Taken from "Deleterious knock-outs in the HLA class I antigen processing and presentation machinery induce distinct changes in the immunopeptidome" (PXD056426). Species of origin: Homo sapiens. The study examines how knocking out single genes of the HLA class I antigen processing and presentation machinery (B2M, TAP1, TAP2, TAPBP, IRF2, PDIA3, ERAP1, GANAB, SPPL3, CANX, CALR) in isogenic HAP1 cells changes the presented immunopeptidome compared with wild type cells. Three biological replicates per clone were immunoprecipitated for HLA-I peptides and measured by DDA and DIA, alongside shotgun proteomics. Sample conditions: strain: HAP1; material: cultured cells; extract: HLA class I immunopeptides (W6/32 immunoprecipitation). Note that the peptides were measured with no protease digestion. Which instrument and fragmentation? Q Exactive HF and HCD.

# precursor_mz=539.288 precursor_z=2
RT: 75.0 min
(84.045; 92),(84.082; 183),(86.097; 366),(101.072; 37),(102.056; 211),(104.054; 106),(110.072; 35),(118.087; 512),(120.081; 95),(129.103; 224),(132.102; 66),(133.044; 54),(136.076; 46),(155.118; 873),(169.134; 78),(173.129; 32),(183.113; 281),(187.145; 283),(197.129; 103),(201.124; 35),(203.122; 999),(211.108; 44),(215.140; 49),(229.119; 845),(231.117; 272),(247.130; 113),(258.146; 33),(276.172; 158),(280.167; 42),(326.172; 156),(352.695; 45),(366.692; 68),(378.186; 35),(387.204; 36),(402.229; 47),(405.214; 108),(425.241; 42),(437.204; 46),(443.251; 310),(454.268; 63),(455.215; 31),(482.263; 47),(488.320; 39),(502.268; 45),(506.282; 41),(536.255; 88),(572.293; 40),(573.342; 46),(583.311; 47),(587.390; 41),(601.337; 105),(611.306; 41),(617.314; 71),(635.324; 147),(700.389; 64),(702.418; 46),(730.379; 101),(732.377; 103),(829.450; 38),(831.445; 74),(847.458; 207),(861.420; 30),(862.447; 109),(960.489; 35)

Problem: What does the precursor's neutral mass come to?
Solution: The calculation (m/z − 1.00728) × 2 returns 1076.561 Da.

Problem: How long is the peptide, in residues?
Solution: 9 residues in total.

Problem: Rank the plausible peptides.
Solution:
1) VMFKEPVEV [0.99]

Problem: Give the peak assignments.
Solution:
a2	203.122
y2-18	229.119
y1	118.087
y4	443.251
b2	231.117
imm E	102.056
y7	847.458
imm K-17	84.082
internal FK	276.172
internal EPV	326.172
b5	635.324
y2	247.130
internal FKE	405.214
imm M	104.054
internal PV	197.129
b6	732.377
imm F	120.081
imm E-18	84.045
internal MFKE	536.255
internal PV-28	169.134
b7	831.445
b5-18	617.314
b6^2	366.692
y6	700.389
internal KEPV	454.268
internal FKEP	502.268
y4-18	425.241
b4	506.282
y5	572.293
y7-18	829.450
internal FKE-18	387.204
b3	378.186
b8	960.489
internal KE	258.146
internal EPVE	455.215

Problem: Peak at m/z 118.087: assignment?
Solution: Peak at m/z 118.087, assigned y1: the last residue (V), charge 1+.

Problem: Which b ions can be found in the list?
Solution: b2, b3, b4, b5, b6, b7 and b8.

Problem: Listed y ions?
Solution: y1, y2, y4, y5, y6 and y7.